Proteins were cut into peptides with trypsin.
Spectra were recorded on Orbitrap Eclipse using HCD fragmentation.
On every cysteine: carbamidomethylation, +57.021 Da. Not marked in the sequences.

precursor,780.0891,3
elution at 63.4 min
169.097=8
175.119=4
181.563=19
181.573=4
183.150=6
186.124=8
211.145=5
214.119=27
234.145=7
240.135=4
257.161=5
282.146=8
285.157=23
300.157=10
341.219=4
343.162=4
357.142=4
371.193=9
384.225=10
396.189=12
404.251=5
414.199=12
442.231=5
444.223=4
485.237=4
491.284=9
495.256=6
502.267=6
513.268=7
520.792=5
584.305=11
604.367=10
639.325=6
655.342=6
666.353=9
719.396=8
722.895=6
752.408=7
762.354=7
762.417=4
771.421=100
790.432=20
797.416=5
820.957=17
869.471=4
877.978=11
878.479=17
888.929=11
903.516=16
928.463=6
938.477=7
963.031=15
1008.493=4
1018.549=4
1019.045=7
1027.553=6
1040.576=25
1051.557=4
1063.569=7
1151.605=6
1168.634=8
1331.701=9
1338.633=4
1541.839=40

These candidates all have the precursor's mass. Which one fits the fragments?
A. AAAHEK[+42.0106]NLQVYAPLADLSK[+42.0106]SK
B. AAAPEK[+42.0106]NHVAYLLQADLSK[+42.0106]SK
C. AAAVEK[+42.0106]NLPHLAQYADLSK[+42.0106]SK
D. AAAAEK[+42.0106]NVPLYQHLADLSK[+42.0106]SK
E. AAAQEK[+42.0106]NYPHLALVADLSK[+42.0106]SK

It's D: AAAAEK[+42.0106]NVPLYQHLADLSK[+42.0106]SK. Matches among the b and y ions: 8 for A, 7 for B, 8 for C, 24 for D and 7 for E.

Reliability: 0.90
Interpreted peaks: 771.421 [y13++], 1541.839 [y13], 214.119 [b3], 1040.576 [y9], 285.157 [b4], 790.432 [y7], 878.479 [y15++ M+1], 820.957 [y14++], 903.516 [y8], 963.031 [y16++], 414.199 [b5], 396.189 [b5-H2O], 584.305 [b6], 877.978 [y15++], 604.367 [y5], 384.225 [internal K[+42.0106]NV], 300.157 [internal EK[+42.0106]], 491.284 [y4], 1331.701 [y11], 371.193 [internal AEK[+42.0106]], 666.353 [y11++], 186.124 [a3], 719.396 [y6], 1168.634 [y10], 282.146 [internal EK[+42.0106]-H2O], 234.145 [y2], 1019.045 [y17-NH3++], 752.408 [internal PLYQHL], 513.268 [internal EK[+42.0106]NV], 1151.605 [y10-NH3], 722.895 [y12++], 502.267 [internal PLYQ], 639.325 [internal PLYQH], 1027.553 [y17++], 183.150 [internal PL-CO], 520.792 [y9++], 442.231 [internal AAEK[+42.0106]], 404.251 [y3], 211.145 [internal PL], 797.416 [b8], 257.161 [a4], 762.417 [y13-H2O++], 485.237 [internal AEK[+42.0106]N], 343.162 [internal AAAE], 1018.549 [y17-H2O++], 869.471 [y15-NH3++]